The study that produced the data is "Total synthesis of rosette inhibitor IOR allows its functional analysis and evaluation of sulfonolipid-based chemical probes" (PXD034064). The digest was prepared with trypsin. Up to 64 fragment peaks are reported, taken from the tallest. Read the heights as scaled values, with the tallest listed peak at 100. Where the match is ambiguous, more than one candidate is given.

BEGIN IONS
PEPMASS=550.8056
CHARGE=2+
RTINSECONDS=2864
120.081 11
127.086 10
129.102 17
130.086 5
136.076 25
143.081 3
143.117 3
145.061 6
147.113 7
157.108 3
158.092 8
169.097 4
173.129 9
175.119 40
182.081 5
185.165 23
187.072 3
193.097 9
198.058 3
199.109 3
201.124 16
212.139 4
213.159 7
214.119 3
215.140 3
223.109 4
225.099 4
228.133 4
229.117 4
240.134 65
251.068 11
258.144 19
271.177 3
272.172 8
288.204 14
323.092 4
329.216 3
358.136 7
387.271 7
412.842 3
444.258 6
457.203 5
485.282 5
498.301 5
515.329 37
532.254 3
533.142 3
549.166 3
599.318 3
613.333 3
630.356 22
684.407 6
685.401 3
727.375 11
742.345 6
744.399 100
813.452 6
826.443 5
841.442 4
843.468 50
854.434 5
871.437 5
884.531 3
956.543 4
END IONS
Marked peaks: y1 +R at 175.119, y2 +L at 288.204, y3 +V at 387.271, y4 +Q at 515.329, y5 +D at 630.356, y6 +N at 744.399, y7 +V at 843.468, y8 +L at 956.543, b2 +GS at 145.061, b3 +L at 258.144, y1-H2O at 157.108, y1-NH3 at 158.092, y2-NH3 at 271.177, y4-NH3 at 498.301, y5-NH3 at 613.333, y6-NH3 at 727.375, y7-NH3 at 826.443, b3-H2O at 240.134, int SL-CO at 173.129, int LV-CO at 185.165, int SL at 201.124, int LV at 213.159, int VN at 214.119, int QV at 228.133, int NDQ at 358.136, int VNDQ at 457.203
Candidate sequences:
1. GSLVNDQVLR (high)
PTMs: none
Chemical formula: C46H81N15O16
Monoisotopic mass: 1099.5986 Da
Share of listed intensity explained: 69%
Cleavages seen: 8 of 9
Measured neutral mass: 1099.597 Da